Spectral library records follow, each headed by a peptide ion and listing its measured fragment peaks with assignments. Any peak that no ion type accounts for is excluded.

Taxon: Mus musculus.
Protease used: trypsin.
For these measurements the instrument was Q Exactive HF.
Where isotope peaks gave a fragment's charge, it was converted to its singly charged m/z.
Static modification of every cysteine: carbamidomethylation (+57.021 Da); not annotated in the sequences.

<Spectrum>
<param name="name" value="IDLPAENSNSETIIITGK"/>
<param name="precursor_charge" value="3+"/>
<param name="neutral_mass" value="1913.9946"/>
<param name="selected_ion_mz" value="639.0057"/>
<peak_mz>141.1022 147.1127 169.0970 186.1238 187.1440 197.1279 201.0867 201.1230 202.0823 204.1340 215.1388 227.1754 229.1181 298.1393 305.1817 328.2232 342.2025 412.1829 418.2655 510.2921 531.3500 644.4333 730.3719 745.4805 778.4024 778.8881 874.5245 961.5544 1075.5991 1573.7987 1668.8765</peak_mz>
<ab>10 7 15 6 43 6 5 23 14 35 40 5 70 23 100 15 21 19 78 7 85 33 5 89 12 38 17 12 18 41 5</ab>
<label>"internal PA-CO" "y1" "internal PA" "y2-H2O" "internal TI-CO" "internal TI-H2O" "internal AE" "a2" "internal NS" "y2" "internal TI" "internal II" "b2" "internal PAE" "y3" "internal TII" "b3" "internal PAEN" "y4" "b5" "y5" "y6" "y14-NH3++" "y7" "y15-H2O++" "y15-NH3++" "y8" "y9" "y10" "y15" "y16-H2O"</label>
</Spectrum>
Assignment confidence: 0.99

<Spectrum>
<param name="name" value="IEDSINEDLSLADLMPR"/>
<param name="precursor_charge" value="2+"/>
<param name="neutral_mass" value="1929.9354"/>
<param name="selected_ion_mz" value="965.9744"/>
<peak_mz>173.1281 201.1228 203.0665 215.1387 243.1339 272.1712 357.1758 358.1605 403.2116 417.1986 427.1815 445.1926 516.2946 540.2686 558.2747 631.3228 702.3592 801.3572 815.4420 902.4741 1015.5603 1130.5905 1259.6263 1373.6770</peak_mz>
<ab>2 2 3 14 25 32 3 9 18 3 28 13 51 3 5 20 35 4 25 67 31 53 28 100</ab>
<label>"internal SI-CO" "internal SI" "internal DS" "a2" "b2" "y2" "internal INE" "b3" "y3" "a4" "b4-H2O" "b4" "y4" "b5-H2O" "b5" "y5" "y6" "b7" "y7" "y8" "y9" "y10" "y11" "y12"</label>
</Spectrum>
Assignment confidence: 0.99